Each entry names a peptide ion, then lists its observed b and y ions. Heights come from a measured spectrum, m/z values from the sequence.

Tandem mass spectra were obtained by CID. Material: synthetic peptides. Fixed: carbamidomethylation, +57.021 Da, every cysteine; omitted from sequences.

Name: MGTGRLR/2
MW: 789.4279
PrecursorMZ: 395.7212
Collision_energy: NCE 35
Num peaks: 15
175.119 96 y1
189.069 3 b2
251.166 3 y4(2+)
252.123 3 b5(2+)
288.203 40 y2
290.117 5 b3
301.690 6 y5(2+)
330.201 45 y6(2+)
347.138 17 b4
444.304 13 y3
501.326 19 y4
503.239 72 b5
602.373 2 y5
616.324 100 b6
659.395 17 y6

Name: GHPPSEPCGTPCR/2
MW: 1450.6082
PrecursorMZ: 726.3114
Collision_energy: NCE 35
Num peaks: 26
292.140 1 b3
303.138 1 b6(2+)
335.150 1 y2
389.193 1 b4
424.181 1 y7(2+)
431.679 1 b8(2+)
432.202 1 y3
476.225 1 b5
533.250 1 y4
559.240 1 b11(2+)
580.745 1 y10(2+)
590.271 1 y5
605.268 2 b6
629.271 100 y11(2+)
639.255 1 b12(2+)
702.321 1 b7
750.302 1 y6
847.355 3 y7
862.351 1 b8
919.373 1 b9
976.398 1 y8
1020.420 1 b10
1063.430 1 y9
1160.482 3 y10
1257.535 7 y11
1277.504 1 b12

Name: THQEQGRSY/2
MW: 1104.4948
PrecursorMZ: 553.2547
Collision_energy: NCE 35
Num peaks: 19
239.114 64 b2
269.113 1 y2
305.651 2 y5(2+)
367.172 15 b3
419.202 13 b7(2+)
425.214 7 y3
434.201 2 y7(2+)
462.718 17 b8(2+)
482.236 15 y4
496.215 13 b4
502.731 41 y8(2+)
610.294 15 y5
624.274 5 b5
681.295 1 b6
739.337 35 y6
837.396 1 b7
867.396 100 y7
924.428 1 b8
1004.454 1 y8

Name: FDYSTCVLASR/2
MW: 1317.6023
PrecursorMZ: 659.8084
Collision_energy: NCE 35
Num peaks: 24
262.151 39 y2
263.103 29 b2
273.174 1 y5(2+)
333.188 83 y3
353.189 1 y6(2+)
403.713 3 y7(2+)
426.166 35 b3
446.272 76 y4
447.229 5 y8(2+)
513.198 20 b4
528.761 71 y9(2+)
545.341 34 y5
586.274 5 y10(2+)
614.246 16 b5
705.371 75 y6
774.276 9 b6
806.419 77 y7
873.345 28 b7
893.451 100 y8
986.429 60 b8
1056.514 75 y9
1057.466 48 b9
1144.498 7 b10
1171.541 6 y10

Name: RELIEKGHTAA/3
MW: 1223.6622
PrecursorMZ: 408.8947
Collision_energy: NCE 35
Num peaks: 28
161.092 8 y2
200.103 1 y4(2+)
200.121 1 b3(2+)
256.663 5 b4(2+)
262.140 5 y3
286.151 6 b2
292.661 5 y6(2+)
321.184 4 b5(2+)
357.182 4 y7(2+)
385.232 27 b6(2+)
399.199 40 y4
399.235 40 b3
413.725 1 y8(2+)
413.743 1 b7(2+)
456.220 6 y5
470.267 3 y9(2+)
482.272 100 b8(2+)
512.319 33 b4
532.796 37 b9(2+)
568.315 27 b10(2+)
584.315 8 y6
641.362 18 b5
713.358 5 y7
769.457 1 b6
826.442 1 y8
826.478 1 b7
939.526 1 y9
963.537 1 b8

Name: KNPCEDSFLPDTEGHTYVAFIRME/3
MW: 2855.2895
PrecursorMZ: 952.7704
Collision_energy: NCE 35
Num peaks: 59
279.101 1 y2
315.139 1 b5(2+)
340.198 1 b3
348.181 1 y5(2+)
416.169 2 b7(2+)
433.234 1 y7(2+)
435.202 6 y3
500.229 2 b4
546.245 3 b9(2+)
548.286 6 y4
629.271 5 b5
633.819 5 y10(2+)
652.285 1 b11(2+)
662.329 4 y11(2+)
695.354 14 y5
702.809 3 b12(2+)
726.851 2 y12(2+)
744.298 16 b6
766.392 24 y6
767.330 11 b13(2+)
777.375 23 y13(2+)
795.841 5 b14(2+)
831.330 9 b7
834.888 5 y14(2+)
865.460 43 y7
883.414 62 y15(2+)
914.894 11 b16(2+)
939.956 10 y16(2+)
978.399 7 b8
996.426 6 b17(2+)
1013.491 7 y17(2+)
1028.523 36 y8
1045.960 7 b18(2+)
1057.007 29 y18(2+)
1081.478 12 b19(2+)
1091.483 25 b9
1114.520 19 y19(2+)
1129.571 25 y9
1155.013 8 b20(2+)
1179.041 6 y20(2+)
1188.535 4 b10
1211.555 6 b21(2+)
1259.057 7 y21(2+)
1266.630 6 y10
1289.605 11 b22(2+)
1303.562 13 b11
1307.583 100 y22(2+)
1323.651 7 y11
1355.125 13 b23(2+)
1364.604 36 y23(2+)
1404.610 1 b12
1452.694 2 y12
1533.653 5 b13
1553.742 2 y13
1590.674 4 b14
1668.769 1 y14
1727.733 1 b15
1765.821 9 y15
1878.906 1 y16

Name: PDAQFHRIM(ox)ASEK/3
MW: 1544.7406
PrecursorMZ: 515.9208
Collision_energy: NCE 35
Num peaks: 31
147.113 1 y1
182.097 1 y3(2+)
213.087 17 b2
217.616 2 y4(2+)
276.155 4 y2
284.124 7 b3
291.134 1 y5(2+)
347.676 2 y6(2+)
348.659 2 b6(2+)
363.187 3 y3
412.183 7 b4
425.726 25 y7(2+)
426.709 13 b7(2+)
434.225 6 y4
494.256 100 y8(2+)
556.769 6 b9(2+)
559.251 6 b5
567.790 27 y9(2+)
581.260 3 y5
592.287 6 b10(2+)
631.819 20 y10(2+)
635.803 30 b11(2+)
667.338 86 y11(2+)
694.344 4 y6
696.310 11 b6
700.325 47 b12(2+)
724.851 77 y12(2+)
850.445 1 y7
852.411 1 b7
965.495 1 b8
1134.572 1 y9

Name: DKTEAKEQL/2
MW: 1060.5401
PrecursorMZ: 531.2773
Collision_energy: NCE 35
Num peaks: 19
244.129 11 b2
259.153 9 y4(2+)
260.160 6 y2
273.132 1 b5(2+)
337.179 1 b6(2+)
345.177 5 b3
359.193 1 y6(2+)
389.203 9 y3
409.716 25 y7(2+)
465.730 64 b8(2+)
473.764 100 y8(2+)
517.298 23 y4
545.257 7 b5
588.335 7 y5
673.352 15 b6
717.378 22 y6
802.394 19 b7
818.425 38 y7
930.453 5 b8